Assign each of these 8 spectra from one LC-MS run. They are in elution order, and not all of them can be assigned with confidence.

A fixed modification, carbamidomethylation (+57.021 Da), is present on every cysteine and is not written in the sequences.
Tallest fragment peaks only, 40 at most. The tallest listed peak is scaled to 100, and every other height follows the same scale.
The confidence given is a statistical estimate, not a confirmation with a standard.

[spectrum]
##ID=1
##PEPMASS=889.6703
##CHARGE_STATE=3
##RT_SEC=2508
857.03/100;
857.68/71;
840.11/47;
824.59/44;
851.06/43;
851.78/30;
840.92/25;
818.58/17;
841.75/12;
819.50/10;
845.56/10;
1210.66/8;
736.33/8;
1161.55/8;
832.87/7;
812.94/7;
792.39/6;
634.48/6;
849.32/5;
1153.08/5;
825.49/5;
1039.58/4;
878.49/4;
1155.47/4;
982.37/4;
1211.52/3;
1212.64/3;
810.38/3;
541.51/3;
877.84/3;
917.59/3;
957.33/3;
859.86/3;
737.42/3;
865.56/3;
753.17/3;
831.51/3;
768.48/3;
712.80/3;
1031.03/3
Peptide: KNDGVKES(ph)S(ph)ES(ph)TNTTIEDEDTK [10%]; or KNDGVKES(ph)S(ph)ESTNT(ph)TIEDEDTK [10%]; or KNDGVKES(ph)SES(ph)TNT(ph)TIEDEDTK [10%]; or KNDGVKESS(ph)ES(ph)TNT(ph)TIEDEDTK [10%]
These differ only in where the modification sits.
Explained peaks, assuming the first: 736.33 [y6], 737.42 [y6+i], 810.38 [b14-H3PO4²⁺], 849.32 [y7], 857.03 [precursor-H3PO4³⁺], 865.56 [y14²⁺], 917.59 [b16-H3PO4²⁺], 1031.03 [b17²⁺], 1039.58 [b18-H3PO4²⁺], 1153.08 [b19²⁺], 1155.47 [y19²⁺], 1161.55 [b20-H3PO4²⁺], 1210.66 [b20²⁺]

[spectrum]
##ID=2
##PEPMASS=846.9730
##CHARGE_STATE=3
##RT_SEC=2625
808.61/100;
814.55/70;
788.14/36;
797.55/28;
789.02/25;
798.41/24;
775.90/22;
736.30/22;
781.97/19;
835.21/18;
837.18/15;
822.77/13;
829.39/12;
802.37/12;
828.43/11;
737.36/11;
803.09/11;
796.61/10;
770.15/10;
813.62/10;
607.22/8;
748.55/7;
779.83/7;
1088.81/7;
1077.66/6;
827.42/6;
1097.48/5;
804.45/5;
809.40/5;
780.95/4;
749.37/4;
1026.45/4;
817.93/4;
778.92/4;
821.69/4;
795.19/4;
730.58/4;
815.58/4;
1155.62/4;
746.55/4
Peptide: NDGVKESS(ph)ES(ph)TNT(ph)TIEDEDTK [15%]; or NDGVKES(ph)SES(ph)TNT(ph)TIEDEDTK [15%]; or NDGVKESS(ph)ES(ph)T(ph)NTTIEDEDTK [10%]; or NDGVKES(ph)SES(ph)T(ph)NTTIEDEDTK [10%]
These differ only in where the modification sits.
Explained peaks, assuming the first: 607.22 [y5], 736.30 [y6], 737.36 [y6+i], 746.55 [b13-H3PO4²⁺], 795.19 [b13²⁺], 814.55 [precursor-H3PO4³⁺], 1026.45 [b9], 1088.81 [b18²⁺], 1097.48 [b19-H3PO4²⁺], 1155.62 [y19²⁺]

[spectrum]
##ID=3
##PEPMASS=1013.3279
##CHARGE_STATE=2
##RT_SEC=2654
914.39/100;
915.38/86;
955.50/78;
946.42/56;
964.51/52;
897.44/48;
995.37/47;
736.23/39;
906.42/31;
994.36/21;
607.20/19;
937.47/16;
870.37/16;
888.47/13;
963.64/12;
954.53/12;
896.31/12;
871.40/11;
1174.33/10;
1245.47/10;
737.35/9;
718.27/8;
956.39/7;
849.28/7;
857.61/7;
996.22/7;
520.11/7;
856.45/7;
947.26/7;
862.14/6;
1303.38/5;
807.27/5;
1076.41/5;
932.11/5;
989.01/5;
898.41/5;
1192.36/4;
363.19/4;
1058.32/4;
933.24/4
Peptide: ESS(ph)ES(ph)TNTT(ph)IEDEDTK [10%]; or ES(ph)S(ph)ESTNTT(ph)IEDEDTK [10%]; or ESS(ph)ES(ph)TNT(ph)TIEDEDTK [10%]; or ES(ph)SES(ph)TNTT(ph)IEDEDTK [10%]
These differ only in where the modification sits.
Explained peaks, assuming the first: 363.19 [y3], 607.20 [y5], 718.27 [y6-H2O], 736.23 [y6], 737.35 [y6+i], 849.28 [y7], 856.45 [y14-H3PO4²⁺], 896.31 [y14-H2O²⁺], 964.51 [precursor-H3PO4²⁺], 1192.36 [b10-H3PO4], 1245.47 [y10]

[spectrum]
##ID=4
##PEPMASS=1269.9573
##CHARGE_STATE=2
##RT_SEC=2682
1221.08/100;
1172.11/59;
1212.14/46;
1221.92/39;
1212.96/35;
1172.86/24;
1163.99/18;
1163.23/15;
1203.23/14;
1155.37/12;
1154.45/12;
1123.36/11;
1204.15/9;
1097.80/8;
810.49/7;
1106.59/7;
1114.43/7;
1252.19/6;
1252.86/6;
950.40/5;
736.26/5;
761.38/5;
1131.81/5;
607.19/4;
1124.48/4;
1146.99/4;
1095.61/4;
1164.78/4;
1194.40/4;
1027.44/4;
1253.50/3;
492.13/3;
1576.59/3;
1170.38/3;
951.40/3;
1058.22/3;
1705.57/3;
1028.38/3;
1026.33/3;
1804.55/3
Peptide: NDGVKES(ph)SES(ph)TNT(ph)TIEDEDTK [30%]; or NDGVKES(ph)SES(ph)T(ph)NTTIEDEDTK [15%]; or NDGVKESS(ph)ES(ph)TNT(ph)TIEDEDTK [10%]; or NDGVKESS(ph)ES(ph)T(ph)NTTIEDEDTK [10%]
These differ only in where the modification sits.
Explained peaks, assuming the first: 492.13 [y4], 607.19 [y5], 736.26 [y6], 950.40 [y8], 951.40 [y8+i], 1026.33 [b9], 1106.59 [y19-H3PO4²⁺], 1114.43 [y9-NH3], 1155.37 [y19²⁺], 1163.99 [y20-H3PO4²⁺], 1221.08 [precursor-H3PO4²⁺], 1705.57 [b15-H3PO4]

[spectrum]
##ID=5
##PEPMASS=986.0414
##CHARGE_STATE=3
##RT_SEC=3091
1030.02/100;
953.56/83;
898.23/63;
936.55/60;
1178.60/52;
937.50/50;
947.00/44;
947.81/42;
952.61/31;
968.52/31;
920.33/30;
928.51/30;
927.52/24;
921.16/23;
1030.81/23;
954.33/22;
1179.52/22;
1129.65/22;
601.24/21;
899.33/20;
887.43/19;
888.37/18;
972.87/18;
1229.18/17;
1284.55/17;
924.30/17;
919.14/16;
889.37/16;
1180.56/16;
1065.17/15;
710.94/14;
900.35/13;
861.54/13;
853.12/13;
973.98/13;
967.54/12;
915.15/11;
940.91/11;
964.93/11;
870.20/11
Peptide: EAAEAEPAEPSS(ph)PAAEAEGASAS(ph)STSS(ph)PK [10%]; or EAAEAEPAEPSS(ph)PAAEAEGASASS(ph)TSS(ph)PK [10%]; or EAAEAEPAEPSS(ph)PAAEAEGAS(ph)ASSTSS(ph)PK [10%]; or EAAEAEPAEPSS(ph)PAAEAEGASASSTS(ph)S(ph)PK [10%]
These differ only in where the modification sits.
Explained peaks, assuming the first: 601.24 [b6], 853.12 [y7], 898.23 [b9], 899.33 [b9+i], 924.30 [y8], 953.56 [precursor-H3PO4³⁺], 1030.02 [y20²⁺], 1129.65 [y23-H3PO4²⁺ or y22²⁺], 1178.60 [y23²⁺]

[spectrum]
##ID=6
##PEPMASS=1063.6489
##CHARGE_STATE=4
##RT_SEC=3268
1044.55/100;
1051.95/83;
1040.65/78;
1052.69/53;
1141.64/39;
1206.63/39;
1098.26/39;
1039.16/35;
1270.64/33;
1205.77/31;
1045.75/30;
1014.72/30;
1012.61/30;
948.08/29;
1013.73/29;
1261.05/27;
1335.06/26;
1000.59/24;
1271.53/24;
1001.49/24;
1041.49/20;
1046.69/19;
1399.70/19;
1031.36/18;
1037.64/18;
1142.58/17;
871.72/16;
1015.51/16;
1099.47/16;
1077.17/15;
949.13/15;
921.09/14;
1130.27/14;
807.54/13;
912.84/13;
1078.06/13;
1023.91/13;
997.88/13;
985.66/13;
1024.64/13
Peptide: SAAGS(ph)EKEEEPEEEEEEEEEYDEEEEEEDDDRPPK as its M+1 isotope [50%]; or S(ph)AAGSEKEEEPEEEEEEEEEYDEEEEEEDDDRPPK as its M+1 isotope [40%]
These differ only in where the modification sits.
Species: Mus musculus
Explained peaks, assuming the first: 807.54 [b15-H3PO4²⁺], 921.09 [b16²⁺], 948.08 [y15²⁺], 985.66 [b17²⁺], 1012.61 [y16²⁺], 1039.16 [precursor-H3PO4⁴⁺], 1051.95 [y25³⁺], 1077.17 [y17²⁺], 1098.26 [b10], 1130.27 [b20-H3PO4²⁺], 1141.64 [y18²⁺], 1205.77 [y19²⁺], 1270.64 [y20²⁺], 1335.06 [y21²⁺], 1399.70 [y22²⁺]

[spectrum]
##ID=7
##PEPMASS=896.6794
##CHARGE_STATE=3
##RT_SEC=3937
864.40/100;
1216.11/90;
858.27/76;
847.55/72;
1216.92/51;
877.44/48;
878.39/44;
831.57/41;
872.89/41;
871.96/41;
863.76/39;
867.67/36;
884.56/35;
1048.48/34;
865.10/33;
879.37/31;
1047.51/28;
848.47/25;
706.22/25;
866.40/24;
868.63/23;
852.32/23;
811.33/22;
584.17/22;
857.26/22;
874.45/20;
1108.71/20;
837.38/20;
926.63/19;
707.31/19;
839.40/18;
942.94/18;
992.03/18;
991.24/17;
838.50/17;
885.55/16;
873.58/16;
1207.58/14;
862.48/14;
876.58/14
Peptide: GSLPPAALES(ph)SDS(ph)TNT(ph)TIEDEDAK [10%]; or GSLPPAALESS(ph)DS(ph)TNT(ph)TIEDEDAK [10%]; or GSLPPAALES(ph)S(ph)DSTNT(ph)TIEDEDAK [5%]; or GSLPPAALESSDS(ph)T(ph)NT(ph)TIEDEDAK [5%]
These differ only in where the modification sits.
Explained peaks, assuming the first: 706.22 [y6], 864.40 [precursor-H3PO4³⁺], 926.63 [y15²⁺ or b17-H2O²⁺], 942.94 [b18-H3PO4²⁺], 991.24 [y16²⁺], 992.03 [b18²⁺], 1216.11 [y21²⁺]

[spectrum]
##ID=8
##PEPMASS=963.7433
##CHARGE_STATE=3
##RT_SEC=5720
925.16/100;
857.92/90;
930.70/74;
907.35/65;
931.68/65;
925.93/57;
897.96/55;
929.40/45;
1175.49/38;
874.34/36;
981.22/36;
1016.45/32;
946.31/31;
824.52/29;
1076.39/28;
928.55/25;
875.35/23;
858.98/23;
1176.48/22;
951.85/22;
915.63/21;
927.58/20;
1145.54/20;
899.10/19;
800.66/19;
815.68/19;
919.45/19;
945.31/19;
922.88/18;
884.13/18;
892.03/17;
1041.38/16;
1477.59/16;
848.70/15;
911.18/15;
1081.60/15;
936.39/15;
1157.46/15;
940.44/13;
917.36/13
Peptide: ANNRAAEEAFVNDIDESS(ph)PGTEWER as its M+2 isotope [60%]; or ANN(deam)RAAEEAFVNDIDESS(ph)PGTEWER as its M+1 isotope [10%]; or AN(deam)NRAAEEAFVNDIDESS(ph)PGTEWER as its M+1 isotope [10%]
The extra dalton could be deamidation or an isotope peak.
Species: Mus musculus
Explained peaks, assuming the first: 857.92 [y14²⁺], 874.34 [y7], 875.35 [y7+i], 907.35 [y15²⁺], 927.58 [b9], 930.70 [precursor-H3PO4³⁺], 981.22 [y16²⁺], 1016.45 [y17²⁺], 1041.38 [y8], 1145.54 [y19²⁺ or a11]

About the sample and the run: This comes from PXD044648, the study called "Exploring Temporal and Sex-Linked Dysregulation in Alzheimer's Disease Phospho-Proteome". Taxon: Mus musculus. Experimental condition: material: hippocampus; time: 9 months of age; extract: TiO2-enriched phosphopeptides. Protein digestion was performed with trypsin. MS instrument: LTQ Orbitrap Elite | fragmentation: CID. Low-resolution MS/MS; allow 0.5 m/z on fragment masses.